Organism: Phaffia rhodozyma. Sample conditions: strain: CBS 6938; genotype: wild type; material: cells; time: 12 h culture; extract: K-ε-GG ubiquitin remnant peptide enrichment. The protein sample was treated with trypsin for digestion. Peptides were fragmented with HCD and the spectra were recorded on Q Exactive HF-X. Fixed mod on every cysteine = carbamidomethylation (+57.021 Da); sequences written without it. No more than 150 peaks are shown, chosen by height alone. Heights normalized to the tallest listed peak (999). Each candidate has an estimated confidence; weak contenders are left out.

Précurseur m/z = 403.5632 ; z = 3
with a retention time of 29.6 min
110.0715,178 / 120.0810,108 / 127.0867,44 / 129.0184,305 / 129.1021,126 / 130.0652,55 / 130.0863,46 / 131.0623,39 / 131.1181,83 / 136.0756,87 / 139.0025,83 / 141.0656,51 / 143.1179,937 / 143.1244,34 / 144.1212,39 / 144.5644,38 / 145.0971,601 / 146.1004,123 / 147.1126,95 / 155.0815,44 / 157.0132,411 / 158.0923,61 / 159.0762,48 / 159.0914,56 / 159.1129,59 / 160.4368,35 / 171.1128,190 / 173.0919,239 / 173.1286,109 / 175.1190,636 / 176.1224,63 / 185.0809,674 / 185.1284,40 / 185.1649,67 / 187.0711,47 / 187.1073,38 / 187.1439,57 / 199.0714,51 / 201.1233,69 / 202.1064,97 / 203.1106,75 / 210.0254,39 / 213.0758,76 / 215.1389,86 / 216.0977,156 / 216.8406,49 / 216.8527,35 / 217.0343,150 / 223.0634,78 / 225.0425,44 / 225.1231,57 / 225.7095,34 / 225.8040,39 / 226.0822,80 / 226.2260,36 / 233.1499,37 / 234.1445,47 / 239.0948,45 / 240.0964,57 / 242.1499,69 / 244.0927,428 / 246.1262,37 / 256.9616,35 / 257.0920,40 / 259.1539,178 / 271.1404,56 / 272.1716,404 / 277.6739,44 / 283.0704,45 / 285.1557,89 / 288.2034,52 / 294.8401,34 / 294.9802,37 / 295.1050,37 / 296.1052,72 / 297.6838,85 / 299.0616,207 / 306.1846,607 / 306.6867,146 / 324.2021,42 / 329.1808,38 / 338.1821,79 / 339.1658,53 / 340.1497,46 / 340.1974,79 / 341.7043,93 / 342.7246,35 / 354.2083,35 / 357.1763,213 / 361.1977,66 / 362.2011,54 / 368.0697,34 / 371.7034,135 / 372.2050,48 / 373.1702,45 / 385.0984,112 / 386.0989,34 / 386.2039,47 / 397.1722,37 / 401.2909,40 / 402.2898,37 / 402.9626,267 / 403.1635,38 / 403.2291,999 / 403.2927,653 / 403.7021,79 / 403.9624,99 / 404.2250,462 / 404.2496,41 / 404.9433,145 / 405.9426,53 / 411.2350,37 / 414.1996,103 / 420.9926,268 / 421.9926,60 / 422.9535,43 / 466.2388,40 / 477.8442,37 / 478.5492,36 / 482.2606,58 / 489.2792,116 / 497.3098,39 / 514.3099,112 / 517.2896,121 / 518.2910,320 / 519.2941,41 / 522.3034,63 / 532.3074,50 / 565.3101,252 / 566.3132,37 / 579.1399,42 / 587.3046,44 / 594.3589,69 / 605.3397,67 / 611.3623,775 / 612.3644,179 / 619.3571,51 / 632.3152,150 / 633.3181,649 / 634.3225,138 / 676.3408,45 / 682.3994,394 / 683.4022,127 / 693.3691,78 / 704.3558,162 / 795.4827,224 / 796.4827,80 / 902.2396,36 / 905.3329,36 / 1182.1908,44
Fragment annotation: 175.1190 = y1 +R | 272.1716 = y2 +P | 514.3099 = y3 +K[GG] | 611.3623 = y4 +P | 306.1846 = y4 2+ | 682.3994 = y5 +A | 341.7043 = y5 2+ | 795.4827 = y6 +I | 171.1128 = b2 +GI | 285.1557 = b3 +N | 414.1996 = b4 +E | 158.0923 = y1-NH3 | 397.1722 = b4-NH3 | 143.1179 = a2 | 386.2039 = a4 | 339.1658 = internal INE-H2O | 357.1763 = internal INE | 411.2350 = internal APK[GG] | 144.1212 = a2 iso1 | 176.1224 = y1 iso1 | 306.6867 = y4 2+ iso1 | 612.3644 = y4 iso1 | 683.4022 = y5 iso1 | 796.4827 = y6 iso1
Assignment: GINEIAPK[GG]PR (near certain)
Elemental formula: C52H89N17O16 | Calculated mass: 1207.6673 Da | Precursor mass error: +0.4 ppm | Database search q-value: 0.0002